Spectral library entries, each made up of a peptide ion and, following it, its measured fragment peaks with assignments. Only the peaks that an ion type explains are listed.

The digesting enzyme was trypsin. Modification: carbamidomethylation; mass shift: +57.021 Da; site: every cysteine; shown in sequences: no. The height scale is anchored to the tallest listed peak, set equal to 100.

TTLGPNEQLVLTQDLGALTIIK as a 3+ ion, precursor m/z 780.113
175.107 16 a2
185.092 27 b2-H2O
187.144 17 y3++
197.128 13 int(TL-H2O)
203.102 31 b2
212.103 25 int(PN)
215.139 28 int(TL)
230.113 30 int(TQ)
244.093 23 int(NE)
260.197 34 y2
298.176 22 b3-H2O
325.186 35 int(LTQ-H2O)
341.146 11 int(PNE)
343.197 14 int(LTQ)
345.140 50 int(TQD)
357.176 12 int(QDL)
373.282 22 y3
398.166 14 int(GPNE)
458.226 25 int(LTQD)
469.204 20 int(PNEQ)
474.329 46 y4
587.410 28 y5
658.444 22 y6
681.357 15 int(PNEQLV)
715.471 100 y7
828.555 42 y8
841.405 26 b8
936.472 24 b9-H2O
937.464 19 b9-NH3
943.589 58 y9
954.495 29 b9
1035.547 17 b10-H2O
1036.539 22 b10-NH3
1053.557 27 b10
1054.608 26 y10-NH3
1071.637 27 y10
1172.687 46 y11
1285.781 25 y12
Reliability: 99%

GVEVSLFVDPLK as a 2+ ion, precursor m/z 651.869
102.055 18 E immonium
120.081 10 F immonium
129.102 100 a2
130.086 5 y1-NH3
147.113 17 y1
157.097 72 b2
173.128 6 int(SL-CO)
183.113 8 int(SL-H2O)
183.149 8 int(PL-CO)
201.123 20 int(SL)
211.107 1 int(VE-H2O)
211.144 9 int(PL)
229.119 7 int(VE)
258.144 3 a3
260.196 6 y2
261.160 1 int(LF)
286.140 33 b3
298.139 5 int(EVS-H2O)
316.149 2 int(EVS)
326.171 2 int(DPL)
339.236 2 y3-H2O
348.192 4 int(SLF)
357.215 3 a4
357.249 69 y3
362.171 4 int(FVD)
385.207 2 b4
454.267 2 y4-H2O
455.250 1 y4-NH3
472.280 15 y4
571.343 11 y5
718.413 27 y6
831.495 13 y7
918.530 37 y8
1017.597 10 y9
1128.627 1 y10-H2O
1146.634 8 y10
Reliability: 99%

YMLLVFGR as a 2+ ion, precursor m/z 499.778
72.081 47 V immonium
86.096 100 L/I immonium
104.053 6 M immonium
120.081 17 F immonium
136.076 49 Y immonium
175.119 10 y1
185.165 10 int(LV-CO)
213.160 3 int(LV)
215.114 3 y2-NH3
232.140 4 y2
267.116 64 a2
295.111 27 b2
362.181 5 y3-NH3
379.209 21 y3
408.191 4 b3
478.277 31 y4
591.361 32 y5
704.443 54 y6
835.484 6 y7
Reliability: 99%